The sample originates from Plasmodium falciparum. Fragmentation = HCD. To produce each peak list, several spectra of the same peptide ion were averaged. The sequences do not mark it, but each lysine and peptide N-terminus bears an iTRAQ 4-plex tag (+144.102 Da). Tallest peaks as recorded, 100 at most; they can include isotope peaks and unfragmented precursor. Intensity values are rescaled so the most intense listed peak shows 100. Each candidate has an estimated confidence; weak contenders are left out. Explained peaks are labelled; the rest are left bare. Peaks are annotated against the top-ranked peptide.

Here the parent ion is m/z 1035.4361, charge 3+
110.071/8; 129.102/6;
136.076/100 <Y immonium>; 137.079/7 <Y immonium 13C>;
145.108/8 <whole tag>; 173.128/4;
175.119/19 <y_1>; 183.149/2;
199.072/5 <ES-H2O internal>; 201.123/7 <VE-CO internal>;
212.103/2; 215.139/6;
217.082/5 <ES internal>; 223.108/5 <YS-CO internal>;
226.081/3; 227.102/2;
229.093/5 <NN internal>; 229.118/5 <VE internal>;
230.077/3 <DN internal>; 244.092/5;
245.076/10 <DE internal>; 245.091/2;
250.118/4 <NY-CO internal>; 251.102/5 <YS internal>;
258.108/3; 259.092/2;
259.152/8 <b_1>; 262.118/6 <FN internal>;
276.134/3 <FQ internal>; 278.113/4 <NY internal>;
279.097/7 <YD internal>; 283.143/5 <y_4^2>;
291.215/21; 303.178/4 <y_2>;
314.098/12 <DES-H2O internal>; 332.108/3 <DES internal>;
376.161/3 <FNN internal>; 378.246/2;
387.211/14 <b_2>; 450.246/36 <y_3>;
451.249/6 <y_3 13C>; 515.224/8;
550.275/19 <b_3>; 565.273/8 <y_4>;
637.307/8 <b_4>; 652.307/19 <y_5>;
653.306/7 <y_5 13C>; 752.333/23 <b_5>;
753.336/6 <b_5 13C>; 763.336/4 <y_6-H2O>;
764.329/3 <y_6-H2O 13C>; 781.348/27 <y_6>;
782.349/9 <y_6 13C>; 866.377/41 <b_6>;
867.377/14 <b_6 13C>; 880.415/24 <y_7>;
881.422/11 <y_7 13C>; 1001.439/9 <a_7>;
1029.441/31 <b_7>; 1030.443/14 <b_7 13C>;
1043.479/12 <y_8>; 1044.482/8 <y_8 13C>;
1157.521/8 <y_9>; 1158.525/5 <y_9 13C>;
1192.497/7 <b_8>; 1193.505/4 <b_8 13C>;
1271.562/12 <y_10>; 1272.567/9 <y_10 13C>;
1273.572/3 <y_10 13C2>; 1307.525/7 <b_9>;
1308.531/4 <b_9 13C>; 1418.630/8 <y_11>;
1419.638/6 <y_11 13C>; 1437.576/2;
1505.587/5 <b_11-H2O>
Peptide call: NQYSDNYYDESYFNNYVESDFQR
Confidence: 0.99
Formula: C135[13C]3H182N33[15N]O49
Bond coverage: 20 of 22